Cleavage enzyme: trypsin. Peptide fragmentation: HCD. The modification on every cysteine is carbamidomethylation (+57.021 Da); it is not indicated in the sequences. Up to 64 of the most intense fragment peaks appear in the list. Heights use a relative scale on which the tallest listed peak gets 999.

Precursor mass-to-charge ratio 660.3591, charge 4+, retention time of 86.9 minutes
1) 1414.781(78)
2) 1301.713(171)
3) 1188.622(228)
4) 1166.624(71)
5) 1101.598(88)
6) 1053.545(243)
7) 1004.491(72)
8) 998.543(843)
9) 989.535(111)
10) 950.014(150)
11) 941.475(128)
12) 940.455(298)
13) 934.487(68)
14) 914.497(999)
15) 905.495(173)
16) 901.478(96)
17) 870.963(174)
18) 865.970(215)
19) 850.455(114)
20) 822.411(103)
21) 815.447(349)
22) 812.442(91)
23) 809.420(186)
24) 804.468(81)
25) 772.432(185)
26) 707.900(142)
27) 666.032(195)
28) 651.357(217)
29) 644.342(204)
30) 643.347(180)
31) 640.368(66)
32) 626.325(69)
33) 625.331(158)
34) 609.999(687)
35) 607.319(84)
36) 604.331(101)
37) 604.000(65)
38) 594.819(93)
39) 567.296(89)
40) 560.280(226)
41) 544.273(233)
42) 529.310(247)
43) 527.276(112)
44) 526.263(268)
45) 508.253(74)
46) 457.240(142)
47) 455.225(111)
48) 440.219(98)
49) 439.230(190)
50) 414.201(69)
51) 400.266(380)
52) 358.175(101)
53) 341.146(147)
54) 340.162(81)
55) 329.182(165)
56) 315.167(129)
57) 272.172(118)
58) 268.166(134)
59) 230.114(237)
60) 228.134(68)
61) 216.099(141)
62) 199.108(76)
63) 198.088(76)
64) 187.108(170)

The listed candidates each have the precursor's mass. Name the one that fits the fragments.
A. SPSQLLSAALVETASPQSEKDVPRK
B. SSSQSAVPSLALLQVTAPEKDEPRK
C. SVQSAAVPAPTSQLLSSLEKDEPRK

C (SVQSAAVPAPTSQLLSSLEKDEPRK). b and y ions with a match: 1 for A, 7 for B and 23 for C.

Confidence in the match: 99%
Fragment annotation: 187.108 = b2, 198.088 = internal QS-H2O, 199.108 = internal PT, 216.099 = internal QS, 228.134 = internal VQ, 230.114 = internal SAA, 268.166 = internal AVP, 315.167 = b3, 329.182 = internal SQL, 358.175 = internal QSAA, 400.266 = y3, 414.201 = internal PTSQ, 455.225 = b5-H2O, 526.263 = b6-H2O, 529.310 = y4, 544.273 = b6, 594.819 = y10++, 609.999 = y16+++, 625.331 = b7-H2O, 640.368 = internal PTSQLL, 643.347 = b7, 644.342 = y5, 651.357 = y11++, 666.032 = y18+++, 707.900 = y12++, 772.432 = y6, 815.447 = y14++, 865.970 = y15++, 901.478 = y7, 905.495 = y16-H2O++, 914.497 = y16++, 950.014 = y17++, 989.535 = b20-NH3++, 998.543 = y18++, 1101.598 = y9, 1188.622 = y10, 1301.713 = y11, 1414.781 = y12